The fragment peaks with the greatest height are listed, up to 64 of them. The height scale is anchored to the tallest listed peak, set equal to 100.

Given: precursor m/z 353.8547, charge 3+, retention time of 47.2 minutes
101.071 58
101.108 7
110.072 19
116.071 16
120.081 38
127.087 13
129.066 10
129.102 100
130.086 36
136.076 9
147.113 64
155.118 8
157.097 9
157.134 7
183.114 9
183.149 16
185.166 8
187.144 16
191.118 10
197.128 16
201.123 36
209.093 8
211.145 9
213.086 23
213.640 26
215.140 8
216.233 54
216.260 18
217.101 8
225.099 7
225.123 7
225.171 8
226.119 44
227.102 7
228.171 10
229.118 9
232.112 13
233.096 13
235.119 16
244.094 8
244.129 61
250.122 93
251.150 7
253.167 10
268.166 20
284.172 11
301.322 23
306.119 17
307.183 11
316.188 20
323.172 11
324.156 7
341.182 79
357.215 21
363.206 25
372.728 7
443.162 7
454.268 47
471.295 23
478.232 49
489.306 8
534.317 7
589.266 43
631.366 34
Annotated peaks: 147.113 -> y1 +K; 250.122 -> y2 +C; 363.206 -> y3 +I; 478.232 -> y4 +D; 244.129 -> b2 +KD; 341.182 -> b3 +P; 454.268 -> b4 +L; 129.102 -> y1-H2O; 130.086 -> y1-NH3; 232.112 -> y2-H2O; 233.096 -> y2-NH3; 589.266 -> y5-NH3; 226.119 -> b2-H2O; 227.102 -> b2-NH3; 323.172 -> b3-H2O; 324.156 -> b3-NH3; 101.108 -> a1; 183.149 -> int PL-CO; 201.123 -> int DI-CO; 211.145 -> int PL; 213.086 -> int DP; 217.101 -> int IC; 229.118 -> int DI; 244.094 -> int QD; 101.071 -> Imm-Q
Call: KDPLQDICK (confident)
Formula: C45H78N12O15S
Theoretical neutral mass: 1058.5430 Da
Precursor mass error: -0.7 ppm
Matched intensity: 60%
Cleavages seen: 7 of 8
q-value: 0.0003
Organism: Mus musculus
Measured neutral mass: 1058.542 Da
Residues the ladder does not order: K1-D2

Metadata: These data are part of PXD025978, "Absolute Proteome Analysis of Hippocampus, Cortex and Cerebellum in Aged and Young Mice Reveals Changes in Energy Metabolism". The sample was sourced from Mus musculus. Recorded for this sample: strain: C57BL/10J; extract: SDS lysate, MED FASP LysC and trypsin digest. Enzyme: trypsin. Instrument = Q Exactive HF; fragmentation = HCD.